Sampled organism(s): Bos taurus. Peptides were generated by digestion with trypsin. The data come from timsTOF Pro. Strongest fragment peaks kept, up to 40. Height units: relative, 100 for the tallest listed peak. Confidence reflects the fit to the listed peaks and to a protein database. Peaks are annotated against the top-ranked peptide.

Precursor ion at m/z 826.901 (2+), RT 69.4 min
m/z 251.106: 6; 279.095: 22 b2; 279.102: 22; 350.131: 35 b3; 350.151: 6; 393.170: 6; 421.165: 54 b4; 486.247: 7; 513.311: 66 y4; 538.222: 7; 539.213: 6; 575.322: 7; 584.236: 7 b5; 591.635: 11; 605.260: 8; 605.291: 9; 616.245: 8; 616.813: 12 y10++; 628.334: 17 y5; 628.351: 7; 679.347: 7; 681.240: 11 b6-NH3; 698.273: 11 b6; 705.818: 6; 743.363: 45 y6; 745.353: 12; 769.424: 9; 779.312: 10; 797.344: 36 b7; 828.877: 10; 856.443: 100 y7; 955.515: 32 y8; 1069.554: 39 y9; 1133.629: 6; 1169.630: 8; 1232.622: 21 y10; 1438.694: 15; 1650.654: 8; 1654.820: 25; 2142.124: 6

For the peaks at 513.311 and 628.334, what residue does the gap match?
For a gap of 115.023, the match is aspartate (D), with residue mass 115.027.

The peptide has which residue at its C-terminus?
It is arginine (R).

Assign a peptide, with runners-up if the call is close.
DYAAYNVLDDPQLR, 90%

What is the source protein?
Glutaredoxin-related protein 5, mitochondrial (GLRX5, A6QLZ6), residues 85 to 98.

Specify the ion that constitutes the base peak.
Identity of m/z 856.443: y7 - the last 7 residues (LDDPQLR), charge 1+.

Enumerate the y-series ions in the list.
y4, y5, y6, y7, y8, y9 and y10.

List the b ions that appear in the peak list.
b2, b3, b4, b5, b6 and b7.